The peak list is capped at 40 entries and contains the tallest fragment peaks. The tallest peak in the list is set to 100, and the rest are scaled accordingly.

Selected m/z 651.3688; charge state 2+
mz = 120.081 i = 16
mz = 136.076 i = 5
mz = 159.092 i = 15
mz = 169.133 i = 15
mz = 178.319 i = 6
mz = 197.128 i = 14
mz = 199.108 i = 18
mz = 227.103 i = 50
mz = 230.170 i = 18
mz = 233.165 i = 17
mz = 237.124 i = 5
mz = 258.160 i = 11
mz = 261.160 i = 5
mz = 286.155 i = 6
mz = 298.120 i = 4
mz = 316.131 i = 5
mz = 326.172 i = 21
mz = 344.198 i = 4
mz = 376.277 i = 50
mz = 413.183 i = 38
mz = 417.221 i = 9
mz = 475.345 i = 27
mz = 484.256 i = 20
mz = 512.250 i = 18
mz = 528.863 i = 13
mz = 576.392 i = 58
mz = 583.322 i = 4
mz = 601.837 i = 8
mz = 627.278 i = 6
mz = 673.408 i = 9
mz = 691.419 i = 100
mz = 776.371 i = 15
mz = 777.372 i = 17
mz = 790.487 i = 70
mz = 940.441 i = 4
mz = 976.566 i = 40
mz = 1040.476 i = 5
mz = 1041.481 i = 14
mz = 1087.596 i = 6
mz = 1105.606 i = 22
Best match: VPEWVDTVK(+229.16)
Estimated confidence: 99%
Alternative assignments: none
Molecular formula: C58[13C]4H97N12[15N]O17; Monoisotopic mass: 1300.7230 Da; Share of listed intensity explained: 82%; Bond coverage: 8 of 8; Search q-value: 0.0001; Protein match: Small ribosomal subunit protein eS19 (RPS19, P39019); Species: Homo sapiens; Neutral mass: 1300.723 Da; Residues the ladder does not order: none
What each peak is: y1 (376.277), y2 (475.345), y3 (576.392), y4 (691.419), y5 (790.487), y6 (976.566), y7 (1105.606), y8²⁺ (601.837), b2 (197.128), b3 (326.172), b4 (512.250), y4-H2O (673.408), y7-H2O (1087.596), a2 (169.133), a4 (484.256), int. PE-CO (199.108), int. PE (227.103), int. WV-CO (258.160), int. WV (286.155), int. EW-H2O (298.120), int. EW (316.131), int. PEW (413.183), int. PEWVD (627.278), imm(W) (159.092), tag ion (230.170)

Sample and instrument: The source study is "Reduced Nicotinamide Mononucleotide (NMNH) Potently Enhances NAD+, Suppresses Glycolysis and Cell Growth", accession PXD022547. Sample organism: Homo sapiens. Sample conditions: material: cultured cells. The protease here was trypsin. The mass spectrometer used was Orbitrap Fusion Lumos, with HCD as the fragmentation method.